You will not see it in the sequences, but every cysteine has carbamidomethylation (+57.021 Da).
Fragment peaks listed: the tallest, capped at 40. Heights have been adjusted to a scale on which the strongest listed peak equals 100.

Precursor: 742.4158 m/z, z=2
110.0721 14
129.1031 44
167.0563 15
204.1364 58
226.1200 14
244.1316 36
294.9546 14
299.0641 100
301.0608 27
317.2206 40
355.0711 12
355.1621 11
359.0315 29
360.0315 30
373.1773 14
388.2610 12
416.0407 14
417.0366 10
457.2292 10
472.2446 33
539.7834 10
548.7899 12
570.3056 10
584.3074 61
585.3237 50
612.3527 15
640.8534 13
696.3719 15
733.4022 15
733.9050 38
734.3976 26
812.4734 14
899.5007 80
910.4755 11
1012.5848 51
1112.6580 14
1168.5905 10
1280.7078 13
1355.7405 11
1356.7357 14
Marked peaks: y9 899.5007, b11^2+ 584.3074, y2 204.1364, y10 1012.5848, b5 585.3237, y1-H2O 129.1031, y3 317.2206, parent-NH3^2+ 733.9050, b2 244.1316, b4 472.2446, y6 612.3527, parent-H2O^2+ 733.4022, b2-H2O 226.1200, y13 M+1 1356.7357, immonium H 110.0721, y8 812.4734, b3 373.1773, b12^2+ 640.8534, b12 1280.7078, y4 388.2610, b10^2+ 548.7899, y13 1355.7405, b3-H2O 355.1621, b10-H2O^2+ 539.7834
Proposed peptide: KDEVISSLSHAIGK - 0.99
Modified residues: none | Matched intensity: 66% | Backbone bonds with an ion: 10 of 13 | Protein: Centrosomal protein POC5 (POC5, Q8NA72) | Taxon: Homo sapiens | Measured neutral mass: 1482.817 Da | Residues the ladder does not order: S7-L8, S9-H10, G13-K14

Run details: Derived from Homo sapiens. Proteolysis: trypsin. The experiment used HCD for fragmentation.